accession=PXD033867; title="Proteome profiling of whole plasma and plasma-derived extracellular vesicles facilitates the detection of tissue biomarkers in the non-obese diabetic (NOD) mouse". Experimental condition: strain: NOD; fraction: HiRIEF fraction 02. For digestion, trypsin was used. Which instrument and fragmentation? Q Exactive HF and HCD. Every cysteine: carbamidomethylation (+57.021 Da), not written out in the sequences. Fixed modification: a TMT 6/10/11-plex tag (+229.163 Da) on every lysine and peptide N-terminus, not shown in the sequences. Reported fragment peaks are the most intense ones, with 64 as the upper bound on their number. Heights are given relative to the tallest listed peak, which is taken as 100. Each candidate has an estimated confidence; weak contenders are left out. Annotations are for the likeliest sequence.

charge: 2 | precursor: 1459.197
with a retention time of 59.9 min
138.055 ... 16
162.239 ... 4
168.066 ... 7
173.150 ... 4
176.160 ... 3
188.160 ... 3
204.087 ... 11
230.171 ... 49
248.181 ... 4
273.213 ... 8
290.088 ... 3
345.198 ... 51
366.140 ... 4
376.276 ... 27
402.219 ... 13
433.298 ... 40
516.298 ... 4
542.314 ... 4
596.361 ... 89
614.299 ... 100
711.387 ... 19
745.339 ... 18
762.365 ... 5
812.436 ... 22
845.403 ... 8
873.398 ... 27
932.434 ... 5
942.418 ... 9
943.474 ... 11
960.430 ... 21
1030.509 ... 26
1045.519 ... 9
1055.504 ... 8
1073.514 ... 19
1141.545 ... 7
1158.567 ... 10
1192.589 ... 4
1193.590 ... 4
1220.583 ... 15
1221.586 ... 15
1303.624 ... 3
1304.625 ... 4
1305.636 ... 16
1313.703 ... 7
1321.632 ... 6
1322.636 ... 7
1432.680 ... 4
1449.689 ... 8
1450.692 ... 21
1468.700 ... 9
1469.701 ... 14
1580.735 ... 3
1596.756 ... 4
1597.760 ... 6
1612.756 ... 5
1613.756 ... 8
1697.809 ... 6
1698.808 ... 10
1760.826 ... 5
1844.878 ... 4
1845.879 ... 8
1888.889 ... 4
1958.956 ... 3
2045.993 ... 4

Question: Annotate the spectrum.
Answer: [(376.276, "y1 +K"), (433.298, "y2 +G"), (596.361, "y3 +Y"), (711.387, "y4 +D"), (812.436, "y5 +T"), (943.474, "y6 +M"), (1030.509, "y7 +S"), (1158.567, "y8 +Q"), (1305.636, "y9 +F"), (1468.700, "y10 +Y"), (1596.756, "y11 +Q"), (1697.809, "y12 +T"), (1844.878, "y13 +F"), (345.198, "b1 +D"), (402.219, "b2 +G"), (614.299, "b4 +PD"), (745.339, "b5 +M"), (873.398, "b6 +Q"), (960.430, "b7 +S"), (1073.514, "b8 +L"), (1220.583, "b9 +F"), (1321.632, "b10 +T"), (1449.689, "b11 +Q"), (1612.756, "b12 +Y"), (1141.545, "y8-NH3"), (942.418, "b7-H2O"), (1055.504, "b8-H2O"), (1303.624, "b10-H2O"), (845.403, "a6"), (932.434, "a7"), (1045.519, "a8"), (1192.589, "a9"), (1450.692, "precursor-NH3²⁺"), (230.171, "whole tag"), (1193.590, "a9+i"), (1221.586, "b9+i"), (1304.625, "b10-H2O+i"), (1322.636, "b10+i"), (1469.701, "y10+i"), (1597.760, "y11+i"), (1613.756, "b12+i"), (1698.808, "y12+i")]

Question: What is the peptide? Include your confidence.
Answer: DGPDMQSLFTQYFQSMTDYGK (0.99)

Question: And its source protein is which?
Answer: Apolipoprotein A-II (Apoa2, P09813), residues 26 to 46.

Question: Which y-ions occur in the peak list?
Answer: y1, y2, y3, y4, y5, y6, y7, y8, y9, y10, y11, y12 and y13.

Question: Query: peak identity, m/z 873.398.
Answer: mz=873.398; ion=b6; description=the first 6 residues (DGPDMQ), charge 1+

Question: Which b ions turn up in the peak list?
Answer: b1, b2, b4, b5, b6, b7, b8, b9, b10, b11 and b12.